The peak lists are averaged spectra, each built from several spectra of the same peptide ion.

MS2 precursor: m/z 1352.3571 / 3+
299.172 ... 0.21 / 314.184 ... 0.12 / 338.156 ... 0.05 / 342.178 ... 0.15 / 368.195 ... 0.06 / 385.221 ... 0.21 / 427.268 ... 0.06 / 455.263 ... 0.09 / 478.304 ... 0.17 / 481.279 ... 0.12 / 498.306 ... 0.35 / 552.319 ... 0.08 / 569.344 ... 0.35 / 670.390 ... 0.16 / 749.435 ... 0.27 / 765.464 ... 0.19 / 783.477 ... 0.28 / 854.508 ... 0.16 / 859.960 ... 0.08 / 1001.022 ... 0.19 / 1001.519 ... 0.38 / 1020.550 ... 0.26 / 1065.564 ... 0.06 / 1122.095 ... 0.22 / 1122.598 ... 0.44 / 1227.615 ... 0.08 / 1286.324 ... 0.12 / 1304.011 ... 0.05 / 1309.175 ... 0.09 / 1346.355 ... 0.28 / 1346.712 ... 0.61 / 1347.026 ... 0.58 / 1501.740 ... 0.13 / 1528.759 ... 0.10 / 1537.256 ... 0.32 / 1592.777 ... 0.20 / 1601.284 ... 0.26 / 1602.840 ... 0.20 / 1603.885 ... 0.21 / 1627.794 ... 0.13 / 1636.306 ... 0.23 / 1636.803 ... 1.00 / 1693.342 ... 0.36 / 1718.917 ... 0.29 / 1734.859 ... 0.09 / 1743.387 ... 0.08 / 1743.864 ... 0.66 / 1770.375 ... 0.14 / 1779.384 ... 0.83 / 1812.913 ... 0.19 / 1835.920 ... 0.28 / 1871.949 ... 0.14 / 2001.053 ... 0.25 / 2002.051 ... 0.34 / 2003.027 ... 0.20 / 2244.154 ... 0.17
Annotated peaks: 478.304 y4, 749.435 y6, 1020.550 y9, 1603.885 y14, 1718.917 y15, 859.960 y15²⁺, 1001.519 y18²⁺, 1065.564 y19²⁺, 2244.154 y20, 1122.598 y20²⁺, 1501.740 y27²⁺, 1537.256 y28²⁺, 1601.284 y29²⁺, 1636.803 y30²⁺, 1693.342 y31²⁺, 1743.864 y32²⁺, 1779.384 y33²⁺, 1835.920 y34²⁺, 314.184 b3, 385.221 b4, 498.306 b5, 569.344 b6, 670.390 b7, 783.477 b8, 854.508 b9, 1528.759 y28-NH3²⁺, 1592.777 y29-NH3²⁺, 1627.794 y30-H2O²⁺, 1734.859 y32-H2O²⁺, 1770.375 y33-H2O²⁺, 368.195 b4-NH3, 481.279 b5-NH3, 552.319 b6-NH3, 765.464 b8-H2O, 1346.355 precursor-H2O³⁺, 299.172 internal NAL, 427.268 internal KNAL, 1346.712 precursor-H2O³⁺ isotope, 1347.026 precursor-H2O³⁺ 2nd isotope
Best match: AKNALATIAQAQEESLGDNKPADDLLN(+0.98)LEGVDRDLAFK
Conf.: probable, 90%
Modified residues: deamidation on N27
Chemical formula: C174H284N48O63
Monoisotopic mass: 4054.0495 Da
Intensity explained: 80%
From protein: Transcription termination/antitermination protein NusA (nusA, P0AFF6)

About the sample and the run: In terms of species, the sample is from Escherichia coli. Fragmentation was done with HCD.